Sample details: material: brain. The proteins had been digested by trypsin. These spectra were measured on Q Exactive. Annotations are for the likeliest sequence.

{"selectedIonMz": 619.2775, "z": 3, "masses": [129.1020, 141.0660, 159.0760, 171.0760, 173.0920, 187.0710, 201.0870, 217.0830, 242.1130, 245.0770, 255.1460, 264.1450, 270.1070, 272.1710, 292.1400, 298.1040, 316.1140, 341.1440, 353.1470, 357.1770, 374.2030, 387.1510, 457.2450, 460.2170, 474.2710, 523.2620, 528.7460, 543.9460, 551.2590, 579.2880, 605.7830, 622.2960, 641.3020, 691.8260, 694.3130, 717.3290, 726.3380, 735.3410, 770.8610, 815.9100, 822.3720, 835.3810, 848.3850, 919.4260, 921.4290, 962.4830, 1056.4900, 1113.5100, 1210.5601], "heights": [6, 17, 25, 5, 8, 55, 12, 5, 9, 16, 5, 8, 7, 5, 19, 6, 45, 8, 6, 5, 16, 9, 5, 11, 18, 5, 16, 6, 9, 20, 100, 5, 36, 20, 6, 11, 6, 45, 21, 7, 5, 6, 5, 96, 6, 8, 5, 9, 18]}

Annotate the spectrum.
y2: 272.1710
y5: 579.2880
y6: 694.3130
y7: 822.3720
y8: 919.4260
y8++: 460.2170
y9: 1056.4900
y9++: 528.7460
y10: 1113.5100
y11: 1210.5601
y11++: 605.7830
y12++: 641.3020
y13++: 691.8260
y14++: 735.3410
y15++: 770.8610
y16++: 835.3810
b2: 187.0710
b3: 316.1140
b4: 387.1510
y2-NH3: 255.1460
y14-H2O++: 726.3380
b3-H2O: 298.1040
a2: 159.0760
int TA: 173.0920
int EA: 201.0870
int DE-CO: 217.0830
int DE: 245.0770
int PGH: 292.1400
int PQD: 341.1440
int STAP: 357.1770

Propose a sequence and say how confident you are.
ADEASTAPGHPQDGSYPR [secure, 99%]

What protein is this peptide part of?
Potassium voltage-gated channel subfamily A member 1 (Kcna1, P16388), residues 9 to 26.

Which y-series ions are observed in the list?
y2, y5, y6, y7, y8, y9, y10, y11, y12, y13, y14, y15 and y16.

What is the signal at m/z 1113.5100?
At m/z 1113.5100 the ion is y10, which denotes the last 10 residues (GHPQDGSYPR), charge 1+.

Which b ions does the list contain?
b2, b3 and b4.